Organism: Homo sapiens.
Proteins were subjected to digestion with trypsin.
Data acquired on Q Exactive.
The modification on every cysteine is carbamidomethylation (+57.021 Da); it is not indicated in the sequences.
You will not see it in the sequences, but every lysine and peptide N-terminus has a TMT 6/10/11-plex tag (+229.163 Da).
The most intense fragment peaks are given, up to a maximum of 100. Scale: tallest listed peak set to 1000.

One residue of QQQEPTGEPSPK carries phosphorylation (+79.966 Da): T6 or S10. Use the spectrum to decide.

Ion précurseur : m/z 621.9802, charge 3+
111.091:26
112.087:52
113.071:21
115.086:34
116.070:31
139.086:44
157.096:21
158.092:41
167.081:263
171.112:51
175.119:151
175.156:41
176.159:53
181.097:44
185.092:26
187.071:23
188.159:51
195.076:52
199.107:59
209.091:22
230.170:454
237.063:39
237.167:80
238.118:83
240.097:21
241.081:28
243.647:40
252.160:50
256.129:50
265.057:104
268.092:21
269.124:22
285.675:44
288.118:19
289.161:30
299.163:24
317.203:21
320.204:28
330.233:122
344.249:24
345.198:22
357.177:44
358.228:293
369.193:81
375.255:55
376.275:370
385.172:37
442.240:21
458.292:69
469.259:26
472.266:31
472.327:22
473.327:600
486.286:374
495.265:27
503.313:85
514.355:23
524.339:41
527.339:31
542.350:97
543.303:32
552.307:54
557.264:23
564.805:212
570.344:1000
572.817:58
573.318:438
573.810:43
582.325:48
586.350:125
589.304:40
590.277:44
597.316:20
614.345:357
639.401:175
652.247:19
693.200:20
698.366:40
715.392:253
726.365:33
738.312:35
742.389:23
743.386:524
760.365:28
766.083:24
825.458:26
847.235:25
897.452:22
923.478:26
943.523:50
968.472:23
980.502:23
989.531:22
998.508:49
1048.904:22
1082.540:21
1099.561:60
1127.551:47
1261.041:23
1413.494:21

With the modification on S10 there is a fit to y4++ at 369.193, b7 at 998.508 and b8 at 1127.551; with it on T6 there is not. It sits on S10: QQQEPTGEPS[Phospho]PK.

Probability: 99%
Peak labels:
230.17 cleaved tag
237.17 y2++
238.12 PTG-H2O internal
256.13 PTG internal
288.12 TGE internal
320.20 y4-H3PO4++
330.23 a1
358.23 b1
369.19 y4++
376.28 y1
385.17 EPTG internal
458.29 a2
469.26 b2-NH3
473.33 y2
486.29 b2
542.35 y3-H3PO4
586.35 a3
597.32 b3-NH3
614.35 b3
639.40 y4-H3PO4
715.39 a4
726.37 b4-NH3
743.39 b4
825.46 y6-H3PO4
923.48 b6-H2O
980.50 b7-H2O
998.51 b7
1099.56 a8
1127.55 b8